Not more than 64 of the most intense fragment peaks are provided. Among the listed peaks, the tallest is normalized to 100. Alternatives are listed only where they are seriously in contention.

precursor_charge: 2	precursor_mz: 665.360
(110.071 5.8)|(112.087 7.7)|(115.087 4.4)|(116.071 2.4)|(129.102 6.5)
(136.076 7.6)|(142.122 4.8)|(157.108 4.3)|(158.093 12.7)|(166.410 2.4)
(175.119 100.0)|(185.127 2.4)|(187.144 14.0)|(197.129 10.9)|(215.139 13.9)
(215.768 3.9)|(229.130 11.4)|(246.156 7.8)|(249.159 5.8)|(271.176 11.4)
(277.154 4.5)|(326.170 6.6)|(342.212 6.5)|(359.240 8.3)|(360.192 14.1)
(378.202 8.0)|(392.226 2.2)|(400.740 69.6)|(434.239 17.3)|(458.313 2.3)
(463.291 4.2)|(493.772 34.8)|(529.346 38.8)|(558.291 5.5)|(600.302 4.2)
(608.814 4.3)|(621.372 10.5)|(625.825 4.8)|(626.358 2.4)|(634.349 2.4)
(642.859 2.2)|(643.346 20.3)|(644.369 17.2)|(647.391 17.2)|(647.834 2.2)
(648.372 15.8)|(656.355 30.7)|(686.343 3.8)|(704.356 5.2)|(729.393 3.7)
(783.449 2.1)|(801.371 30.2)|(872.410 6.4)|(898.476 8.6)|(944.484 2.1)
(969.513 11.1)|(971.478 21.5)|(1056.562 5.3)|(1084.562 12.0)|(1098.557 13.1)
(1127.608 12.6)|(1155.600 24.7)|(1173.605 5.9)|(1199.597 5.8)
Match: LTEADRDAVLAR
Conf.: almost certain
PTMs: none | Molecular formula: C55H96N18O20 | Monoisotopic mass: 1328.7048 Da | Intensity explained: 74% | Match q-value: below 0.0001 | Protein: 3-hydroxybutyryl-CoA dehydrogenase (Beta-hydroxybutyryl-CoA dehydrogenase) (BHBD) (FRAAL1983, Q0RPA0) | Location: 92-103 | Taxon: Frankia alni | Residues whose order the peaks leave open: A4-D5
Interpreted peaks:
| m/z | ion |
|---|---|
| 112.087 | imm(R-NH3) |
| 157.108 | y1-H2O+ |
| 158.093 | y1-NH3+ |
| 175.119 | y1+ |
| 185.127 | internal-LA |
| 187.144 | a2+ |
| 197.129 | b2-H2O+ |
| 215.139 | b2+ |
| 229.130 | y2-NH3+ |
| 246.156 | y2+ |
| 326.170 | b3-H2O+ |
| 342.212 | y3-NH3+ |
| 359.240 | y3+ |
| 392.226 | y7-NH3++ |
| 400.740 | y7++ |
| 493.772 | y9++ |
| 529.346 | y5+ |
| 558.291 | y10++ |
| 600.302 | y11-NH3++ |
| 608.814 | y11++ |
| 626.358 | y6-H2O+ |
| 644.369 | y6+ |
| 656.355 | precursor-H2O++ |
| 686.343 | b6+ |
| 783.449 | y7-NH3+ |
| 801.371 | b7+ |
| 872.410 | b8+ |
| 898.476 | y8-NH3+ |
| 969.513 | y9-NH3+ |
| 971.478 | b9+ |
| 1056.562 | a10+ |
| 1084.562 | b10+ |
| 1098.557 | y10-NH3+ |
| 1127.608 | a11+ |
| 1155.600 | b11+ |
| 1199.597 | y11-NH3+ |

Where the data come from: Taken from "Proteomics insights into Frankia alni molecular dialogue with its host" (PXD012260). The sample material stems from Frankia alni ACN14a. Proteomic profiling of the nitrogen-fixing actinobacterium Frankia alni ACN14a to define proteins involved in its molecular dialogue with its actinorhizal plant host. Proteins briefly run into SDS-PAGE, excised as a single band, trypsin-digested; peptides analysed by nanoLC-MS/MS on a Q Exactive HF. Sample details: strain: ACN14a. The proteins had been digested by trypsin.